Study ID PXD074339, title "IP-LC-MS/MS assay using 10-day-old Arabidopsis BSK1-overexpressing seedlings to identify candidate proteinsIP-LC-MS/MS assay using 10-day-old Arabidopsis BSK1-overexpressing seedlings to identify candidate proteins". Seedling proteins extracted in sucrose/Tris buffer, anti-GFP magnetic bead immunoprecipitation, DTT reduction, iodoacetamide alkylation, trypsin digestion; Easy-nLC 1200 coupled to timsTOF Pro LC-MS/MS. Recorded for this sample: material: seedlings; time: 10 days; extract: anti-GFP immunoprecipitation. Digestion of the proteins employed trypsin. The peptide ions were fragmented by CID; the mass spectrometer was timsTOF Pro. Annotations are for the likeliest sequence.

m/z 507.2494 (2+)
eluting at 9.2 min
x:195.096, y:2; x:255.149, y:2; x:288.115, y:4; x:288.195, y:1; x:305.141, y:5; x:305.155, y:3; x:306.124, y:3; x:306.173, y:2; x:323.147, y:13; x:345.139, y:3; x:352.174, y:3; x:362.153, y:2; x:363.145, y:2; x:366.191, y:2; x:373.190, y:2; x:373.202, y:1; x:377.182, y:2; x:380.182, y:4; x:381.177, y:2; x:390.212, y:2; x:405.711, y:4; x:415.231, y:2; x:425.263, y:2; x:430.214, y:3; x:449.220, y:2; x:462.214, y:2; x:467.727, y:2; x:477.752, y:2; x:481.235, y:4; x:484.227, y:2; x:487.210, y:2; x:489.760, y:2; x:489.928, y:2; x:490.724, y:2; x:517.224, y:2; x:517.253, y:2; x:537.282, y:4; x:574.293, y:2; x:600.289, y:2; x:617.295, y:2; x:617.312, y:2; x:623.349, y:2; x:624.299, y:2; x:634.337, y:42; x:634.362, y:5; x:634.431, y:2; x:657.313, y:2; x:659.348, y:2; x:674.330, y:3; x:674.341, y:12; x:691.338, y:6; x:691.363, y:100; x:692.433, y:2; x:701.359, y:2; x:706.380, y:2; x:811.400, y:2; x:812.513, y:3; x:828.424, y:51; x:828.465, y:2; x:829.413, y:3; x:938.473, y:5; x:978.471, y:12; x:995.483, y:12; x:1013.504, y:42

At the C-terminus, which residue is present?
Arginine (R)

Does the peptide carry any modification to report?
No, none to report.

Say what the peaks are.
ion	m/z
y6+	691.363
y7+	828.424
y5+	634.337
precursor+	1013.504
b3+	323.147
b3-H2O+	305.141
y8-H2O+	938.473
y4+	537.282
y7-H2O++	405.711
y6-NH3+	674.330
b3-NH3+	306.124
int. GPFQ	430.214
y3-NH3+	373.190
y3+	390.212
y5-NH3+	617.312
b6+	624.299
b4-H2O+	362.153
b4-NH3+	363.145
y7-NH3+	811.400

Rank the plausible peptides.
GQHGPFQSR
Confidence: confident, 99%

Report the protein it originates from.
2S seed storage protein 2 (AT2S2, P15458), residues 129 to 137 (shared; other genes: 2).

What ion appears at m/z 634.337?
At m/z 634.337: y5+, corresponding to the last 5 residues (PFQSR), charge 1+.

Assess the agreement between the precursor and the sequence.
By calculation the m/z is 507.2492, which means an error of +0.4 ppm.

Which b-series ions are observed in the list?
b3 and b6.